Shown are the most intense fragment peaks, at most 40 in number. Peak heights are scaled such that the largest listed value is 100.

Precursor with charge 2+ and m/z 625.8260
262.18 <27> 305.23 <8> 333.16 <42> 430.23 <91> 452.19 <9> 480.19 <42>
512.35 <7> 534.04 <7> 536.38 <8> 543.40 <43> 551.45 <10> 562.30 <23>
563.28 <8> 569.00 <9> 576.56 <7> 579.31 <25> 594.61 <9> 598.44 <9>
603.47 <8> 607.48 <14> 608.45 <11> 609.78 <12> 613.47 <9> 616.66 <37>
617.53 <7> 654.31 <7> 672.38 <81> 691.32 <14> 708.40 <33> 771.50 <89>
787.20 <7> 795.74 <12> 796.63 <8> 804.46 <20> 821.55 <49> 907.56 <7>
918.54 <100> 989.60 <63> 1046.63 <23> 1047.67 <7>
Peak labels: 430.23 [y4]; 543.40 [y5]; 672.38 [y6]; 771.50 [y7]; 918.54 [y8]; 989.60 [y9]; 1046.63 [y10]; 262.18 [b2]; 480.19 [b4]; 579.31 [b5]; 708.40 [b6]; 821.55 [b7]; 654.31 [y6-H2O]; 305.23 [a3]; 333.16 [y3 or b3]; 616.66 [precursor-H2O++]
Best hit: (cam)-FGAFVELPEGK
Confidence in the match: 0.75
Could also be: n/a

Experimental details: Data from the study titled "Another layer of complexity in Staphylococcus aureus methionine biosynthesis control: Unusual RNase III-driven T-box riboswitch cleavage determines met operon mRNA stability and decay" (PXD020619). The biological material was derived from Staphylococcus aureus subsp. aureus str. Newman. Recorded for this sample: strain: Newman; material: cells; medium: chemically defined medium without methionine; treatment: methionine addition after methionine deprivation; dose: 10 mM methionine; time: 60 min after methionine addition; method: Orbitrap Elite, label-free. Proteolysis was carried out with trypsin. Precursor fragmentation: CID. Fragment masses are of low resolution, good to about 0.5 m/z.